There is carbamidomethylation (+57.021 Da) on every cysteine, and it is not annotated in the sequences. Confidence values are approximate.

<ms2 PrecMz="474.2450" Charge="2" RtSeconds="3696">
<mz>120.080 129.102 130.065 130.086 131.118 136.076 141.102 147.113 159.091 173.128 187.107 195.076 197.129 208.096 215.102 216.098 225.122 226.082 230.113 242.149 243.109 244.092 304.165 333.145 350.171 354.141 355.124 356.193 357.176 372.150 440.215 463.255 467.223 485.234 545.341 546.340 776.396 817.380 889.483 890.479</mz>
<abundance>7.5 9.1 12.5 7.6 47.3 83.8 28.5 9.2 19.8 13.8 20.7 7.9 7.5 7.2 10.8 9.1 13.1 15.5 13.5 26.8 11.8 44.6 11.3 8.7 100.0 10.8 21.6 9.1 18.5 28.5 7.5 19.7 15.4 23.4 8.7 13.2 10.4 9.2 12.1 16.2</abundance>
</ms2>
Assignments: 187.107 (y2 +S[-18.0106]V); 350.171 (y3 +Y); 463.255 (y4 +I); 242.149 (b2 +IQ); 356.193 (b3 +N); 485.234 (b4 +E); 225.122 (b2-NH3); 467.223 (b4-H2O); 216.098 (NE-CO internal); 226.082 (NE-H2O internal); 243.109 (QN internal); 244.092 (NE internal); 354.141 (QNE-H2O internal); 357.176 (NEI internal); 372.150 (QNE internal); 136.076 (imm(Y))
Sequence: IQNEIYS[-18.0106]V
Probability: 85%
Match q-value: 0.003
Source protein: Large ribosomal subunit protein uL16 (LOC113504531, A0A7E5WQP8)
Protein positions: 212-219
Species: Trichoplusia ni
Residues the ladder does not order: I1-Q2, S7-V8

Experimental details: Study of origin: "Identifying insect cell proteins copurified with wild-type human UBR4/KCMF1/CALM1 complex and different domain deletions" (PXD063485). This sample is of Trichoplusia ni origin. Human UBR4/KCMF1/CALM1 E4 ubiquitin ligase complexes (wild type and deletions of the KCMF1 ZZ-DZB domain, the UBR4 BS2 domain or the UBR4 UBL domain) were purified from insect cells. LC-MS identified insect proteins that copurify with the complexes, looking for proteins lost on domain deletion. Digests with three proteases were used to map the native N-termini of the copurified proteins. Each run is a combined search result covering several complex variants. The sample: strain: High Five cells; material: purified recombinant human UBR4/KCMF1/CALM1 complex with copurified insect proteins; extract: HisTrap affinity and size-exclusion purification. Protease for the digest: trypsin. Mass spectrometer: Orbitrap Exploris 480. Fragmentation method: HCD.